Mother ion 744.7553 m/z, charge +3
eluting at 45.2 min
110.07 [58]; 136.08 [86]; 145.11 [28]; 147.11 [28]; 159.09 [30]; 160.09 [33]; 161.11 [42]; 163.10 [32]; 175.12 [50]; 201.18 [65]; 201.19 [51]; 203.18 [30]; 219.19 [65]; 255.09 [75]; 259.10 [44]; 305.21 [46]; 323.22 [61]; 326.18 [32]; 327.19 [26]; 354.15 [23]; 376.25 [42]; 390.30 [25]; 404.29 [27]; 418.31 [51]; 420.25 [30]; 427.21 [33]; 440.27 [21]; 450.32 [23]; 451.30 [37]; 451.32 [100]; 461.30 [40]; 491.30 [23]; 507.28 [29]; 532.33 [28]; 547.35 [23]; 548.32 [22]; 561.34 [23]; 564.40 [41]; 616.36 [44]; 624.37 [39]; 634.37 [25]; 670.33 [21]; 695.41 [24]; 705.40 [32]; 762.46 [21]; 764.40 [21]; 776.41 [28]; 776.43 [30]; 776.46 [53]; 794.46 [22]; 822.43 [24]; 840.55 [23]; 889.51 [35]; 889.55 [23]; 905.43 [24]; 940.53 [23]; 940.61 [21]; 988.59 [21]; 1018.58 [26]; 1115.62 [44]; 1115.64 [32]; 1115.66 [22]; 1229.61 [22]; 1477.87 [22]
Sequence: (+304.21)-LESAAIVEPPVNFIVSSR, 99%
Formula: C94[13C]7H166N25[15N]O30 | Explained intensity: 20% | Backbone bonds with an ion: 10 of 17 | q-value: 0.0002 | Stretches of unproven order: L1-E2, P10-F13, I14-S17
Identified fragments: {"y(1)": 175.12, "y(5)": 561.34, "y(9)": 1018.58, "y(10)": 1115.62, "b(2)": 547.35, "b(3)": 634.37, "b(4)": 705.40, "b(5)": 776.46, "b(6)": 889.51, "b(7)": 988.59, "b(3)-18": 616.36, "a(1)": 390.30, "cleaved tag": 305.21}

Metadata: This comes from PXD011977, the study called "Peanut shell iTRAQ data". The sample is from Arachis hypogaea. Conditions of this sample: run type: fraction series; material: shell; extract: high-pH reversed-phase peptide fraction; itraq channels: mixed treatment conditions. Digestion: trypsin. The instrument was TripleTOF 5600.